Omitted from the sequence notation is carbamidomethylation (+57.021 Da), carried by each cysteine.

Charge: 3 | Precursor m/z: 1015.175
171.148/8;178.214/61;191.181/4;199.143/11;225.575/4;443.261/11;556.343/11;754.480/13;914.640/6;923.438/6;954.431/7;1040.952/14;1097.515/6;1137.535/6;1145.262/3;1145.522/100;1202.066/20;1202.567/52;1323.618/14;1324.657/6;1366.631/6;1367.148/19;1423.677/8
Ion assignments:
  954.431 y(16)++
  1145.522 y(20)++
  1202.066 y(21)++
  1366.631 y(23)++
  199.143 b(2)
  754.480 b(6)
  171.148 a(2)
  443.261 internal LSK(gg)
  556.343 internal LSK(gg)L
  1202.567 y(21)++ M+1
Putative peptide: VVLSK(gg)LPIGDVATQYFADRDMFCAGR
Certainty: 0.60
Lower-ranked matches: none

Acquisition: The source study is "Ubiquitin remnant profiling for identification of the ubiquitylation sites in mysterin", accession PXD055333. Sampled organism(s): Homo sapiens. The sample: strain: HEK293T; material: cells; genotype: mysterin RING finger mutant (H4014N) overexpression; extract: K-ε-GG ubiquitin remnant peptide enrichment. The digest was prepared with trypsin. Mass spectrometer: Orbitrap Fusion Lumos. Fragmentation method: HCD.